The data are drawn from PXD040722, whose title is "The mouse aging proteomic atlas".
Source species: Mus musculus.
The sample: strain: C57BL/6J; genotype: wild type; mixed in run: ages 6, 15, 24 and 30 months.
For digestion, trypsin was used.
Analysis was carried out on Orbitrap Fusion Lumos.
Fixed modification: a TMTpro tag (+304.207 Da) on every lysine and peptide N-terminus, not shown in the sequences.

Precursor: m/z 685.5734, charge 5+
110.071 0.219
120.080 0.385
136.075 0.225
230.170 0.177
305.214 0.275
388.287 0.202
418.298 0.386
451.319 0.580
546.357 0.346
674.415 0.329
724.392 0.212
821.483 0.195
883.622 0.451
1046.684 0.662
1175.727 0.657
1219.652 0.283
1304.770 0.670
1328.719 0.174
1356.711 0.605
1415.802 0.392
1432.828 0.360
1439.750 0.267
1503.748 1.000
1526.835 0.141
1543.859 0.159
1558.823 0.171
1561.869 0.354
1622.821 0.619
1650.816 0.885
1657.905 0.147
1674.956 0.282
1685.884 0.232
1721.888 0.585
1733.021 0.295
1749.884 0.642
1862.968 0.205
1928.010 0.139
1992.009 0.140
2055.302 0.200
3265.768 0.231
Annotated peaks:
y1: 451.319
y2: 883.622
y3: 1046.684
y4: 1175.727
y5: 1304.770
y6: 1432.828
y7: 1561.869
y8: 1674.956
y17 2+: 1439.750
b1: 418.298
b2: 546.357
b3: 674.415
b4: 821.483
b7: 1219.652
b8: 1356.711
b9: 1503.748
b10: 1650.816
b11: 1749.884
b12: 1862.968
b13: 1992.009
y6-NH3: 1415.802
y7-H2O: 1543.859
b11-CH4SO: 1685.884
b13-CH4SO: 1928.010
a8: 1328.719
a10: 1622.821
a11: 1721.888
immonium H: 110.071
immonium F: 120.080
immonium Y: 136.075
whole tag: 305.214
Top hit: LQQFFNHHM(ox)FVLEQEEYKK
Probability correct: 0.99
Could also be: nothing close
PTMs: oxidation on M9
Formula: C140[13C]21H242N32[15N]6O41S
Explained intensity: 88%
Cleavages seen: 16 of 18
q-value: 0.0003
Observed mass: 3422.831 Da